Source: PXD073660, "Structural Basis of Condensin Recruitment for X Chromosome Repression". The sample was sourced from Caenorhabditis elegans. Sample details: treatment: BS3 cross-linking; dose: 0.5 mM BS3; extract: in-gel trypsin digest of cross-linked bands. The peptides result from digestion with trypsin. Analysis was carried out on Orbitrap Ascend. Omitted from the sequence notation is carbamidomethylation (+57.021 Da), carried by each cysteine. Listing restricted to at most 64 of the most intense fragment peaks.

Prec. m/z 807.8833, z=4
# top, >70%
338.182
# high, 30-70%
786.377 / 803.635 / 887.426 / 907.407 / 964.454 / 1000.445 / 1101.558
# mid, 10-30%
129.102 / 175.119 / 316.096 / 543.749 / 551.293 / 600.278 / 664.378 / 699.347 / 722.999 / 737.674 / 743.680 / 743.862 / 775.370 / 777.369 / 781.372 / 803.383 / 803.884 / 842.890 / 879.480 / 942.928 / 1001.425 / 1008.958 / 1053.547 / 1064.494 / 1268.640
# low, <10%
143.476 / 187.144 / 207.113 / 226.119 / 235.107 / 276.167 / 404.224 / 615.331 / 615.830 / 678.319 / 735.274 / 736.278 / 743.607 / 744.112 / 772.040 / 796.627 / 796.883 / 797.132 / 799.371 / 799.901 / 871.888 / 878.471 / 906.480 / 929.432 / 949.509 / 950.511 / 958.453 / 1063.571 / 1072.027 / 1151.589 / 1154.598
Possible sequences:
1. AADDRNETGRPATPTMEADKTLTSVFDYR | 0.99
Modified residues: none
Elemental formula: C135H214N40O50S
Calculated mass: 3227.5153 Da
Precursor error: -3.5 ppm
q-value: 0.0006
Species: Caenorhabditis elegans
Neutral mass: 3227.504 Da
Order taken from the database: A1-D3, D4-R10, P11-T13, P14-T15, F26-D27
Labelled peaks: 175.119 (y_1); 338.182 (y_2); 543.749 (b_10 2+); 600.278 (y_4); 615.331 (y_10 2+); 615.830 (y_10 2+ isotope); 678.319 (b_13 2+); 699.347 (y_5); 743.607 (y_26 4+); 743.680 (b_21 3+); 743.862 (y_26 4+ isotope); 744.112 (y_26 4+ 2nd isotope); 777.369 (b_15 2+); 781.372 (b_22 3+); 786.377 (y_6); 803.383 (parent-H2O 4+); 803.635 (parent-NH3 4+); 803.884 (parent-NH3 4+ isotope); 842.890 (b_16 2+); 887.426 (y_7); 907.407 (b_17 2+); 942.928 (b_18 2+); 964.454 (b_27 3+); 1000.445 (b_19 2+); 1064.494 (b_20 2+); 1072.027 (y_19 2+); 1101.558 (y_9)